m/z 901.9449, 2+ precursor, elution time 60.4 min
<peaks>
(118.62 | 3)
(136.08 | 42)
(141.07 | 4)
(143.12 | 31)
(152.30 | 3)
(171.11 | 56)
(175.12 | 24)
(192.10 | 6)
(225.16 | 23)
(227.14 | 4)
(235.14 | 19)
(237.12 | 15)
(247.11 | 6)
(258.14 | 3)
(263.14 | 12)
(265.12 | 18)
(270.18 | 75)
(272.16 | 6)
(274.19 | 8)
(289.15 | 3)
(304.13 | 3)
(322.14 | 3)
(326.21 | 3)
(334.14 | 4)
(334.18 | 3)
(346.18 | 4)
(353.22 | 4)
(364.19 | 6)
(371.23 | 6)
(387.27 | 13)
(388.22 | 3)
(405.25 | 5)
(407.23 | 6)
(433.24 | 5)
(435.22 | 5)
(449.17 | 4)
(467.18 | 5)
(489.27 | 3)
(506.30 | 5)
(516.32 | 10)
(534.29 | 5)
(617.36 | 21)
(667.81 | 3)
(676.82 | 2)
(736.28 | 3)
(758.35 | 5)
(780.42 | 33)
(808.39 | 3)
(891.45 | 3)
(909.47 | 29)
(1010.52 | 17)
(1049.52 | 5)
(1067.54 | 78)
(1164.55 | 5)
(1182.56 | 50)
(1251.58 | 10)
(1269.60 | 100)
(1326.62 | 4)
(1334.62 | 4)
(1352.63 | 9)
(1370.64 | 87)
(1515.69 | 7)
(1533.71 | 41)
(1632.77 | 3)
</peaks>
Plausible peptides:
1. GLVYTSDGTEYTELVR | 99%
Mods: none; Chemical formula: C79H123N19O29; Calculated mass: 1801.8734 Da; Precursor error: +1.0 ppm; Backbone bonds with an ion: 14 of 15; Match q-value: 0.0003; Neutral mass: 1801.875 Da
Marked peaks:
ion	m/z
imm. Y	136.08
a2+	143.12
b2+	171.11
y1+	175.12
int. VY-CO	235.14
int. YT-CO	237.12
int. YT-H2O	247.11
int. VY	263.14
int. YT	265.12
b3+	270.18
y2+	274.19
int. VYT-H2O	346.18
int. VYT	364.19
y3+	387.27
a4+	405.25
b4+	433.24
int. YTSD	467.18
a5+	506.30
y4+	516.32
b5+	534.29
y5+	617.36
y12-H2O++	676.82
y13-H2O++	758.35
y6+	780.42
y7-H2O+	891.45
y7+	909.47
y8+	1010.52
y9-H2O+	1049.52
y9+	1067.54
y10-H2O+	1164.55
y10+	1182.56
y11-H2O+	1251.58
y11+	1269.60
y12-H2O+	1352.63
y12+	1370.64
y13-H2O+	1515.69
y13+	1533.71
y14+	1632.77

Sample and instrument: Protein cleavage by trypsin. How were the spectra acquired? On Orbitrap Exploris 480, using HCD.